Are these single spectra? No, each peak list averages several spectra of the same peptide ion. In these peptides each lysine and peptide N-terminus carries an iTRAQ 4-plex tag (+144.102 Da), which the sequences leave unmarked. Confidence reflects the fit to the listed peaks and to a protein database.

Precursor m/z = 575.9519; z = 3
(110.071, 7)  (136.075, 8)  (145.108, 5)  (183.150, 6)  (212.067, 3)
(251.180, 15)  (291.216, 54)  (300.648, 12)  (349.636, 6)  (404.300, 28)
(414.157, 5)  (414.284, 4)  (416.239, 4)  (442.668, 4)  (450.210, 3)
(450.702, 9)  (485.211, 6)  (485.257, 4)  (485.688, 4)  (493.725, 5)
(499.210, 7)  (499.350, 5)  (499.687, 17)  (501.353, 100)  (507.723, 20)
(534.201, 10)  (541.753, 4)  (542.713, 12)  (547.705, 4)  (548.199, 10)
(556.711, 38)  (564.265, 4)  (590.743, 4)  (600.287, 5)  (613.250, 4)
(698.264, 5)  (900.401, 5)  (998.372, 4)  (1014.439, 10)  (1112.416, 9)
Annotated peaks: 145.108 cleaved tag, 251.180 y3(2+), 291.216 y1, 300.648 b4-H3PO4(2+), 349.636 b4(2+), 404.300 y2, 414.157 b5(2+), 416.239 b2, 442.668 b6(2+), 450.702 b7-H3PO4(2+), 485.257 b3-H3PO4, 499.687 b7(2+), 501.353 y3, 507.723 b8-H3PO4(2+), 547.705 b8-H2O(2+), 548.199 b8-NH3(2+), 556.711 b8(2+), 564.265 b9-H3PO4(2+), 600.287 b4-H3PO4, 613.250 b9(2+), 698.264 b4, 900.401 b7-H3PO4, 998.372 b7, 1014.439 b8-H3PO4, 1112.416 b8
Suggested sequence: RDS(+79.97)DEGNNIPLK
Posterior probability: 0.99
Formula: C63[13C]6H117N20[15N]2O27P
Monoisotopic mass: 1724.8338 Da
Bond coverage: 9 of 11

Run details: Taxon: Plasmodium falciparum. For these spectra the fragmentation method was HCD.